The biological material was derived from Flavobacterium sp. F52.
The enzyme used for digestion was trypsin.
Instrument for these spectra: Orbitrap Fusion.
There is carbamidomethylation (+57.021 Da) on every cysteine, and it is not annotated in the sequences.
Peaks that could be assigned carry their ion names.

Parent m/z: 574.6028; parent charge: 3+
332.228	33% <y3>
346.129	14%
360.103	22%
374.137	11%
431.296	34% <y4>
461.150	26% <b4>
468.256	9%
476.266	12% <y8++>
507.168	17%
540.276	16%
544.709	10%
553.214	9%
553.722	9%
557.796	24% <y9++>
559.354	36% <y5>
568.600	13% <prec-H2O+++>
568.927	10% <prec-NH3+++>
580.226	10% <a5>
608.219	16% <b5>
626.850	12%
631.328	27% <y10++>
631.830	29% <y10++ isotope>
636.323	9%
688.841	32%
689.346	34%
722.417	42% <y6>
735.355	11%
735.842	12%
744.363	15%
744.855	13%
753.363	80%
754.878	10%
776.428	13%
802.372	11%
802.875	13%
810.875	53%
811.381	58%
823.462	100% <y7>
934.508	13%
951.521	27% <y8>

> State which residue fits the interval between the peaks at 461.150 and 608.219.
The separation is 147.069, consistent with phenylalanine (F) at residue mass 147.068.

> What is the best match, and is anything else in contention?
SDEEFYQTYQVGKK
Certainty: confident

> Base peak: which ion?
The peak at m/z 823.462 is the ion y7, which here means the last 7 residues (TYQVGKK), charge 1+.

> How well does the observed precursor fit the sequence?
Theoretical m/z = 574.6054, thus error = -4.6 ppm.

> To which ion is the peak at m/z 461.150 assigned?
Ion: b4. m/z: 461.150. Corresponds to the first 4 residues (SDEE), charge 1+.

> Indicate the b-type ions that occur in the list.
b4 and b5.